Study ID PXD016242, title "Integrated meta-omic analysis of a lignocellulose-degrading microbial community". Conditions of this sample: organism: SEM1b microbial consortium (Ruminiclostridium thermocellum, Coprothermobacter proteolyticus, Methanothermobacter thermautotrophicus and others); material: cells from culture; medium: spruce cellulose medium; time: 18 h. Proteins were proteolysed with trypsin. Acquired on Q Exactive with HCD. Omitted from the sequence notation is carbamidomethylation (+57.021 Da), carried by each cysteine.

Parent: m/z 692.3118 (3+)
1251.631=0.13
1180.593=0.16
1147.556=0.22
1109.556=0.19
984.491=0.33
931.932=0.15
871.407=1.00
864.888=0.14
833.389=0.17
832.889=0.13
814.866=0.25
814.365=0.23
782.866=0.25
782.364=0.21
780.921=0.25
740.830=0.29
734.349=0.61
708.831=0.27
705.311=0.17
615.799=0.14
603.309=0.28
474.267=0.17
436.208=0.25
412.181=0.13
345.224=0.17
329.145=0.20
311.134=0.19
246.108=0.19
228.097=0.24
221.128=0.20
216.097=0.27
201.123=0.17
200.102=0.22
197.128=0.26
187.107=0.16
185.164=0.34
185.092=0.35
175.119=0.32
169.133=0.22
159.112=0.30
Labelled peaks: y1 +R = 175.119, y3 +VA = 345.224, y4 +E = 474.267, y5 +E = 603.309, y6 +M = 734.349, y7 +H = 871.407, y7++ = 436.208, y8 +L = 984.491, y9 +Y = 1147.556, y11++ +DM[Oxidation] = 705.311, y12++ +A = 740.830, y13++ +F = 814.365, y14++ +T = 864.888, b3 +SGT = 246.108, y12-CH4SO++ = 708.831, y13-CH4SO++ = 782.364, y14-CH4SO++ = 832.889, b3-H2O = 228.097, b4-H2O = 329.145, y13-CH4SO++ isotope = 782.866, y13++ isotope = 814.866, y14-CH4SO++ isotope = 833.389
Candidates:
  SGTTTFADM[Oxidation]YLHMEEVAR (prob. 0.99)
Molecular formula: C88H135N23O31S2
Error: -0.0 ppm
Explained intensity: 61%
Backbone bonds with an ion: 13 of 17
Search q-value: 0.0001
Source protein: 5-methylthioadenosine/S-adenosylhomocysteine deaminase (mtaD, A3DEQ2)
Protein positions: 117-134
Taxon: Acetivibrio thermocellus
Residues whose order the peaks leave open: S1-T3, D8-M9, V16-A17